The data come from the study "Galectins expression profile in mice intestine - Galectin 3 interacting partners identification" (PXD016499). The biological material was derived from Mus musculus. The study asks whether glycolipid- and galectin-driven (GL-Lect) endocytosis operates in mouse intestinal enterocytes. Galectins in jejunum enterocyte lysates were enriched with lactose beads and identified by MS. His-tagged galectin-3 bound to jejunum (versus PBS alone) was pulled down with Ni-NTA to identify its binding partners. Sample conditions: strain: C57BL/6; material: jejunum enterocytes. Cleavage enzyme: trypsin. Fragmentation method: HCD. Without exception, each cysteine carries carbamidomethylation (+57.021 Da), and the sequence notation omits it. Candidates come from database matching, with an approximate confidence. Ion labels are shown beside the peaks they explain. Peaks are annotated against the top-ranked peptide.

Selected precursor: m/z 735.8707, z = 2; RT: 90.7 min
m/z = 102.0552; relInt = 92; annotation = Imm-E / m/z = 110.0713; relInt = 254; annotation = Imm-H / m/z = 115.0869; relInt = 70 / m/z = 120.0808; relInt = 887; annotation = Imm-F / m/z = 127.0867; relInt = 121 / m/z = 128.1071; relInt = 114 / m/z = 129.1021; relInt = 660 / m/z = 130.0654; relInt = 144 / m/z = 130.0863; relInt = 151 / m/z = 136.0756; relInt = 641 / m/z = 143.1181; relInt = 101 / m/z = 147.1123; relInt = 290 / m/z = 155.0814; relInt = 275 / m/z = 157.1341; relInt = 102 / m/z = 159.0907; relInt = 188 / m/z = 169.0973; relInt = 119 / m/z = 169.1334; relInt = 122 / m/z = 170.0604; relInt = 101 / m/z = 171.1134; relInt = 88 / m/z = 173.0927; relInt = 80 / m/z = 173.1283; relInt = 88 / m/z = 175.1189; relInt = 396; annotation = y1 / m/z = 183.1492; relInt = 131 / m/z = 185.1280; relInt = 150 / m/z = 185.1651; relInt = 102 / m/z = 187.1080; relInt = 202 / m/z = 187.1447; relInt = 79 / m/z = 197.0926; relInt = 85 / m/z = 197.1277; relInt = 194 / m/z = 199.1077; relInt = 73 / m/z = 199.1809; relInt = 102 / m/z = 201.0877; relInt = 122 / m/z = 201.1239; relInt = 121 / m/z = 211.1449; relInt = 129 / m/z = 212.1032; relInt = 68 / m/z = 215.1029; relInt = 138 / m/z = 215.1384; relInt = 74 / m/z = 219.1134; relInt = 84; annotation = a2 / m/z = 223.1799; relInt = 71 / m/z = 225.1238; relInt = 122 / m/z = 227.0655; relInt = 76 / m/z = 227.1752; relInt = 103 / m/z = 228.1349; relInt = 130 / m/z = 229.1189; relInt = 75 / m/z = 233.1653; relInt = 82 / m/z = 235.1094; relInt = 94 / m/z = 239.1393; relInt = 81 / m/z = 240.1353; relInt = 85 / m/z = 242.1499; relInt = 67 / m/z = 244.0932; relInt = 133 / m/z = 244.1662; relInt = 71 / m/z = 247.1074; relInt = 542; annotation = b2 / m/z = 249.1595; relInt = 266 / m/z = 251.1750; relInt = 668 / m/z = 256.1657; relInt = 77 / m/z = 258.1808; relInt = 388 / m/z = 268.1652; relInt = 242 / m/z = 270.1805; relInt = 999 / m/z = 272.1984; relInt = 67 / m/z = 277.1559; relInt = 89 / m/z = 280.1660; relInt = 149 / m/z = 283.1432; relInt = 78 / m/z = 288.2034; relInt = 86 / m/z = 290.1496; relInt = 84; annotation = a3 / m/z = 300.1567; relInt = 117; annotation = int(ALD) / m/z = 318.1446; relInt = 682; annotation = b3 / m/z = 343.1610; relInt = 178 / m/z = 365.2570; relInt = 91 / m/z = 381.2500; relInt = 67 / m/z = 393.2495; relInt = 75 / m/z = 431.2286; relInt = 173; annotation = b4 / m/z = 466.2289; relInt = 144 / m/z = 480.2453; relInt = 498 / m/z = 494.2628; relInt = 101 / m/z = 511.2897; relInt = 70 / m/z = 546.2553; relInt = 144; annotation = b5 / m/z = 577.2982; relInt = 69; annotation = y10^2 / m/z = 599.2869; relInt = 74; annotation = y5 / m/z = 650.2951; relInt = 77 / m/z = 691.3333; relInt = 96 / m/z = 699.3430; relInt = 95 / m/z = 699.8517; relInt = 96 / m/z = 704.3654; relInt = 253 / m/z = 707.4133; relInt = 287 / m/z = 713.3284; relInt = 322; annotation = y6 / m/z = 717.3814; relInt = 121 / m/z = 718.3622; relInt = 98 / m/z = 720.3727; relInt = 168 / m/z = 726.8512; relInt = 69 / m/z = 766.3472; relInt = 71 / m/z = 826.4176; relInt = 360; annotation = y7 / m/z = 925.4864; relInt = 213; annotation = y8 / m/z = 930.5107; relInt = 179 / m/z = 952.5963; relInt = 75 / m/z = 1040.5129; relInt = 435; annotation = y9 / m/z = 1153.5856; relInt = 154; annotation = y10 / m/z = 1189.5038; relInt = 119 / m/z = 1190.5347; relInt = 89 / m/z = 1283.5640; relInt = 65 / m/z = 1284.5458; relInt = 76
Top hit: (fo)-AFALDVINSAHER
How sure: fairly high, 85%
Alternative assignments: none in contention
Molecular formula: C64H99N19O21
Protein match: Inorganic pyrophosphatase 2, mitochondrial (Ppa2, Q91VM9)
Order taken from the database: A1-F2, S9-E12